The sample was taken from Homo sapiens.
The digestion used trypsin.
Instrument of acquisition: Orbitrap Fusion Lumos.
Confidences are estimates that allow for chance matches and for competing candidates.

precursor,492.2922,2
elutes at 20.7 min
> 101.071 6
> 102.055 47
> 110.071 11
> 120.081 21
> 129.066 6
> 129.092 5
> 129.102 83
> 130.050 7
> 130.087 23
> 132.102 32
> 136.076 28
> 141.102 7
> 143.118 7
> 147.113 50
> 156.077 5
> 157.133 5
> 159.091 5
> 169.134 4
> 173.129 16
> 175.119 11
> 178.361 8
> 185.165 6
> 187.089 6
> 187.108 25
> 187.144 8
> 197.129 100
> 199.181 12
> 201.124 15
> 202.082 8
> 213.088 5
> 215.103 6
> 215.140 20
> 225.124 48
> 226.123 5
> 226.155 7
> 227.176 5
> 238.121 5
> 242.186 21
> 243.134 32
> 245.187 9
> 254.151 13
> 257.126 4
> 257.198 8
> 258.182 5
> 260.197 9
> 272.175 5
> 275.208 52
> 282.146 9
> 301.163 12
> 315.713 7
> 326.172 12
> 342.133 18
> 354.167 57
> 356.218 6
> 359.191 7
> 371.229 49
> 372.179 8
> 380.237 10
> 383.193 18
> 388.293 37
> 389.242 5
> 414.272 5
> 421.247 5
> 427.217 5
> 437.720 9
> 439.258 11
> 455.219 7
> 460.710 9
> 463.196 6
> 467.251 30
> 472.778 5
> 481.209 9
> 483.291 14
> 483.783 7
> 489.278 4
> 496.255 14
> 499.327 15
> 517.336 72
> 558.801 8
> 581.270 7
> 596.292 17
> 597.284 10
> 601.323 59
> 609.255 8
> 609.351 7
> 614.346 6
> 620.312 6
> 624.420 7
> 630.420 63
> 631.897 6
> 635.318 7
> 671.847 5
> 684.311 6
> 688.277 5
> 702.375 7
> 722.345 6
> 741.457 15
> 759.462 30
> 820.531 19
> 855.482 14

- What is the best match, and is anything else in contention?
  (pyro)-QLELEIKK
Confidence in the match: 99%

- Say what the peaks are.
  imm. Q 101.071
imm. E 102.055
y1-H2O 129.102
y1-NH3 130.087
y1 147.113
a2 197.129
internal LE-CO 215.140
b2 225.124
internal IK 242.186
internal LE 243.134
y2-H2O 257.198
y2-NH3 258.182
y2 275.208
y5²⁺ 315.713
a3 326.172
b3 354.167
internal LEL 356.218
y6-H2O²⁺ 371.229
internal ELE 372.179
y6²⁺ 380.237
y3 388.293
a4 439.258
b4 467.251
prec-H2O²⁺ 483.291
prec-NH3²⁺ 483.783
y4-H2O 499.327
y4 517.336
b5 596.292
y5 630.420
y6-H2O 741.457
y6 759.462

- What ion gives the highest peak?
  The ion a2 gives the peak at m/z 197.129; it corresponds to the first 2 residues (QL), charge 1+, minus CO.

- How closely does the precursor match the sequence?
  Error in ppm: -0.1 (calculated m/z 492.2922).

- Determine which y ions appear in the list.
  y1, y2, y3, y4, y5 and y6.